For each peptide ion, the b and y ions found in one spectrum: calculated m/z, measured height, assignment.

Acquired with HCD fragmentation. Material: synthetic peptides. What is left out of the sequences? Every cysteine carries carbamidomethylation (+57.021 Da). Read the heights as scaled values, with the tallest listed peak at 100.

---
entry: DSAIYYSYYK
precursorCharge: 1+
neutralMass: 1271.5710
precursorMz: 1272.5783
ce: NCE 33
m_z: [147.1128, 274.1034, 310.1761, 387.1874, 473.2395, 550.2507, 560.2715, 723.3348, 886.3981]
int: [27, 71, 48, 100, 36, 32, 40, 33, 13]
ann: ["y1", "b3", "y2", "b4", "y3", "b5", "y4", "y5", "y6"]

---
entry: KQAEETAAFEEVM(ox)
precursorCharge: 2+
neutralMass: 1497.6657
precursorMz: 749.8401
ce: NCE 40
m_z: [166.0532, 257.1608, 265.1216, 328.1979, 379.6876, 415.2061, 457.2405, 586.2831, 687.3308, 758.3679, 829.4050, 976.4734, 1105.5160, 1234.5586]
int: [100, 5, 33, 5, 1, 1, 3, 4, 3, 9, 17, 5, 3, 1]
ann: ["y1", "b2", "y2", "b3", "b7²⁺", "b8²⁺", "b4", "b5", "b6", "b7", "b8", "b9", "b10", "b11"]

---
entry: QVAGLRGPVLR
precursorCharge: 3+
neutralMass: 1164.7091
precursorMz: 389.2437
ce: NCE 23
m_z: [175.1190, 228.1343, 242.6657, 271.1765, 288.2030, 299.1714, 349.2270, 387.2714, 405.7690, 434.2798, 469.7983, 484.3242, 519.3326, 541.3456]
int: [2, 2, 1, 1, 2, 1, 10, 2, 8, 48, 100, 1, 7, 3]
ann: ["y1", "b2", "y4²⁺", "y5²⁺", "y2", "b3", "y6²⁺", "y3", "y7²⁺", "y8²⁺", "y9²⁺", "y4", "y10²⁺", "y5"]

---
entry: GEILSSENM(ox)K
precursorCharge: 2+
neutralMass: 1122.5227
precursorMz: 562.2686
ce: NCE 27
m_z: [147.1128, 187.0713, 294.1482, 300.1554, 408.1911, 412.6945, 413.2395, 469.2366, 500.2715, 537.2337, 624.2657, 711.2978, 716.3461, 824.3818, 937.4659]
int: [3, 25, 2, 65, 7, 4, 9, 8, 5, 6, 26, 100, 2, 57, 12]
ann: ["y1", "b2", "y2", "b3", "y3", "y7²⁺", "b4", "y8²⁺", "b5", "y4", "y5", "y6", "b7", "y7", "y8"]

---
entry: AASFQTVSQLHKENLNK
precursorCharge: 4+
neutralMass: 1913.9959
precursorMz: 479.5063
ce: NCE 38
m_z: [131.0815, 143.0815, 147.1128, 230.1135, 261.1557, 373.2138, 374.2398, 377.1819, 404.2228, 441.7432, 488.2827, 498.2853, 505.2405, 562.3146, 605.8306, 617.3253, 655.3647, 705.3566, 705.8886, 745.4203, 769.9179, 771.3890, 882.4792, 922.4867, 995.5632, 1123.6218, 1210.6538, 1309.7223]
int: [11, 100, 55, 52, 80, 2, 16, 22, 2, 37, 32, 17, 8, 8, 81, 62, 18, 7, 16, 61, 2, 6, 66, 3, 28, 2, 17, 2]
ann: ["y2²⁺", "b2", "y1", "b3", "y2", "y6²⁺", "y3", "b4", "y10³⁺", "y7²⁺", "y4", "y8²⁺", "b5", "y9²⁺", "y10²⁺", "y5", "y11²⁺", "b7", "y12²⁺", "y6", "y13²⁺", "b14²⁺", "y7", "y16²⁺", "y8", "y9", "y10", "y11"]

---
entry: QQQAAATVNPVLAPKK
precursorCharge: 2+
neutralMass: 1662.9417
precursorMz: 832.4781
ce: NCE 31
m_z: [147.1128, 257.1244, 275.2078, 372.2605, 385.1830, 443.2976, 456.2201, 527.2573, 533.8346, 556.3817, 569.3531, 598.2944, 604.8717, 640.3903, 655.4501, 699.3420, 704.4196, 752.5029, 759.4254, 768.4489, 866.5458, 912.4534, 965.6143, 1066.6619, 1137.6990, 1208.7361, 1221.6586, 1279.7732, 1292.6957, 1407.8318]
int: [5, 52, 6, 88, 24, 61, 12, 14, 2, 24, 1, 8, 6, 5, 1, 2, 11, 45, 11, 4, 53, 5, 39, 82, 100, 79, 2, 56, 2, 36]
ann: ["y1", "b2", "y2", "y3", "b3", "y4", "b4", "b5", "y10²⁺", "y5", "y11²⁺", "b6", "y12²⁺", "y13²⁺", "y6", "b7", "y14²⁺", "y7", "b15²⁺", "y15²⁺", "y8", "b9", "y9", "y10", "y11", "y12", "b12", "y13", "b13", "y14"]

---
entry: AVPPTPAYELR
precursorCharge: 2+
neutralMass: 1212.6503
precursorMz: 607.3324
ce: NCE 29
m_z: [171.1128, 175.1190, 268.1656, 288.2030, 374.7030, 417.2456, 425.2269, 473.7533, 522.2797, 580.3090, 651.3461, 748.3988, 849.4465, 946.4993, 1043.5520]
int: [2, 1, 1, 3, 2, 1, 1, 3, 100, 1, 1, 5, 2, 6, 4]
ann: ["b2", "y1", "b3", "y2", "y6²⁺", "y3", "y7²⁺", "y8²⁺", "y9²⁺", "y4", "y5", "y6", "y7", "y8", "y9"]

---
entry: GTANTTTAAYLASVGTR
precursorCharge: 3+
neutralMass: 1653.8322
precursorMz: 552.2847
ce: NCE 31
m_z: [159.0764, 175.1190, 260.1479, 276.1666, 333.1881, 344.1565, 432.2565, 445.2041, 519.2885, 555.3011, 590.3256, 647.2995, 703.4097, 789.3737, 866.4730, 937.5101, 952.4371, 1008.5472, 1109.5950]
int: [12, 16, 2, 3, 44, 3, 32, 7, 87, 3, 100, 2, 30, 18, 14, 5, 13, 4, 2]
ann: ["b2", "y1", "y5²⁺", "y2", "y3", "b4", "y4", "b5", "y5", "y11²⁺", "y6", "b7", "y7", "b9", "y8", "y9", "b10", "y10", "y11"]